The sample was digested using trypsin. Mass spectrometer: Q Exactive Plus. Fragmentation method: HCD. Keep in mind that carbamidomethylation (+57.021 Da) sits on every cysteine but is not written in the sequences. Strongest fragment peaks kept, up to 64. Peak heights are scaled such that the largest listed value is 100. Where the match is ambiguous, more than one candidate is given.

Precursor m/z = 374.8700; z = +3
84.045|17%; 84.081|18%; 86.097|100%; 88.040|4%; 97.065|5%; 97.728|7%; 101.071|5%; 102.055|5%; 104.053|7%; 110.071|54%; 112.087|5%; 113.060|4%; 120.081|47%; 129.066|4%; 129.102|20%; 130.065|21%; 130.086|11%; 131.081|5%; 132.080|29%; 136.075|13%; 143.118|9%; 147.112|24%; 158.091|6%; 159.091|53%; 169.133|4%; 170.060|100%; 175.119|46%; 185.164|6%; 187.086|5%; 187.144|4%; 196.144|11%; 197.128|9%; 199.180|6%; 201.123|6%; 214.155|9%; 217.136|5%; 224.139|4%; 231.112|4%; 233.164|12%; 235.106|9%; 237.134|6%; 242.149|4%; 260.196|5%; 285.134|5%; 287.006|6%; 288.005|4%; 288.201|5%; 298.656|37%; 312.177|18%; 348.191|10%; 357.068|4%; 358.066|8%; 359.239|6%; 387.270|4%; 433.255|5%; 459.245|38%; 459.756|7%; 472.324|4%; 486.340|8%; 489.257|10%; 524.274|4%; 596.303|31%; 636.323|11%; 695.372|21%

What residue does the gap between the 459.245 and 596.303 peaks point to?
The spacing of 137.058 matches histidine (H), whose residue mass is 137.059.

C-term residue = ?
R, that is, arginine.

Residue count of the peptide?
Residues: 8.

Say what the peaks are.
175.119 -> y1 +R, 312.177 -> y2 +H, 459.245 -> y3 +F, 596.303 -> y4 +H, 298.656 -> y4 2+, 695.372 -> y5 +V, 348.191 -> y5 2+, 158.091 -> y1-NH3, 214.155 -> internal QI-CO, 237.134 -> internal VH, 242.149 -> internal QI, 285.134 -> internal HF, 84.045 -> imm Q-NH3, 86.097 -> imm L/I, 101.071 -> imm Q, 110.071 -> imm H, 112.087 -> imm R-NH3, 120.081 -> imm F, 159.091 -> imm W

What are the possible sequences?
WQIVHFHR
Conf.: 99%

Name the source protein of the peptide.
Calcium/calmodulin-dependent protein kinase type II subunit alpha (Camk2a, P11798), residues 462 to 469.

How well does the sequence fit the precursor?
Theoretical m/z = 374.8700, thus error = -0.1 ppm.

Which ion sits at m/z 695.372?
Peak at m/z 695.372, assigned y5: the last 5 residues (VHFHR), charge 1+.

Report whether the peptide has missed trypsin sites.
No missed sites.